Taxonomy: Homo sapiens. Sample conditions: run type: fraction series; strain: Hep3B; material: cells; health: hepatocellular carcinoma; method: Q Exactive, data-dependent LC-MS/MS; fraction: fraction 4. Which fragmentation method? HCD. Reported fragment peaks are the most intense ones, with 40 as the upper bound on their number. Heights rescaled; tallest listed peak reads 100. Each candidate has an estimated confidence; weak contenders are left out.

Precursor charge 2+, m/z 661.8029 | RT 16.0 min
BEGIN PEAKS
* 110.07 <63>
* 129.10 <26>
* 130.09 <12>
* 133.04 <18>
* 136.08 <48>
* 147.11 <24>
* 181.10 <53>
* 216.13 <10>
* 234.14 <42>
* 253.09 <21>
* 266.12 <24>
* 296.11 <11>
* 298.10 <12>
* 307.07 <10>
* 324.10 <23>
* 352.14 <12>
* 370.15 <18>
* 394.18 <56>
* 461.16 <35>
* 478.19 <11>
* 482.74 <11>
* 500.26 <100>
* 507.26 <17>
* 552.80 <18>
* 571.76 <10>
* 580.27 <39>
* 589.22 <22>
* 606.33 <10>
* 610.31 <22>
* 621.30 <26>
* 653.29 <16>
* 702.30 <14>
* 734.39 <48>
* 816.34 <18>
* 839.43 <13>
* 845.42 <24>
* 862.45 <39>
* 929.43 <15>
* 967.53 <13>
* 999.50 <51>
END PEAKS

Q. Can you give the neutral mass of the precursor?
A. 1321.591 Da, where the mass equals 2 times (m/z − 1.00728).

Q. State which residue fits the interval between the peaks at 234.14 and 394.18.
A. The interval measures 160.04 and matches cysteine (C) with carbamidomethylation, residue mass 160.03.

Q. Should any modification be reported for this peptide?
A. Yep: carbamidomethylation on C2 and carbamidomethylation on C8.

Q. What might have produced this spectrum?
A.
  YC(+57.02)HQLNIC(+57.02)SK (confidence 99%)

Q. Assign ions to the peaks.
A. 110.07 [immonium H] | 129.10 [y1-H2O] | 130.09 [y1-NH3] | 133.04 [immonium C(cam)] | 136.08 [immonium Y] | 147.11 [y1] | 216.13 [y2-H2O] | 234.14 [y2] | 266.12 [internal HQ] | 296.11 [a2] | 298.10 [internal C(+57.02)H] | 324.10 [b2] | 394.18 [y3] | 461.16 [b3] | 500.26 [y8++] | 507.26 [y4] | 571.76 [y9-NH3++] | 580.27 [y9++] | 589.22 [b4] | 621.30 [y5] | 653.29 [prec-NH3++] | 702.30 [b5] | 734.39 [y6] | 816.34 [b6] | 845.42 [y7-NH3] | 862.45 [y7] | 929.43 [b7] | 999.50 [y8]

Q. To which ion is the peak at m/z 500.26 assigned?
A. At m/z 500.26: y8++, corresponding to the last 8 residues (HQLNICSK), charge 2+.

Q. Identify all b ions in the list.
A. b2, b3, b4, b5, b6 and b7.

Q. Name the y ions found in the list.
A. y1, y2, y3, y4, y5, y6, y7, y8 and y9.